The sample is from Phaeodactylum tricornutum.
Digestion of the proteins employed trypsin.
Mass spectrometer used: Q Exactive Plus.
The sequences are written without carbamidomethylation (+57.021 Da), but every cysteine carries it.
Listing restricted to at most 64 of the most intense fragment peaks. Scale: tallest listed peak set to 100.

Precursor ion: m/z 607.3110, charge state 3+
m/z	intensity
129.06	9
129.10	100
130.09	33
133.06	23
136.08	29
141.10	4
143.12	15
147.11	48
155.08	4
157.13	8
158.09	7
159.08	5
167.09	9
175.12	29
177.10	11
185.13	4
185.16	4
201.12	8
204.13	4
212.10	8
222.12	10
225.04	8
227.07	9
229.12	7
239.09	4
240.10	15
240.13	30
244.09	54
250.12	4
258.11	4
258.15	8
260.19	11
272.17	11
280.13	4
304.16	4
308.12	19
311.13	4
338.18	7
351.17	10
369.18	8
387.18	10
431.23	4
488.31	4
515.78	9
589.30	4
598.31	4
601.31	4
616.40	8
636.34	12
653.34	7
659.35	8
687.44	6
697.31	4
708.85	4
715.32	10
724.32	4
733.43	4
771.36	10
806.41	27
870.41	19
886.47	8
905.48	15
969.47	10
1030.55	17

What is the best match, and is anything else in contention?
EKEQAGFGGDNAKDIIK
P(correct): 0.99

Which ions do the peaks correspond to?
129.10 → y1-H2O
130.09 → y1-NH3
147.11 → y1
240.13 → b2-H2O
258.15 → b2
260.19 → y2
369.18 → b3-H2O
387.18 → b3
488.31 → y4
515.78 → y10²⁺
589.30 → y11²⁺
601.31 → prec-H2O³⁺
616.40 → y5
653.34 → y13²⁺
687.44 → y6
708.85 → y14-NH3²⁺
715.32 → b14-H2O²⁺
724.32 → b14²⁺
1030.55 → y10

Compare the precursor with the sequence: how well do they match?
The theoretical value, m/z 607.3110, yields a relative error of 0.0 ppm.

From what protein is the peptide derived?
Uncharacterized protein (PTTT1_LOCUS51693, A0A8J9SXA9), residues 83 to 99.

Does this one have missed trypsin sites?
Count: 2. Location: after K2 and K13.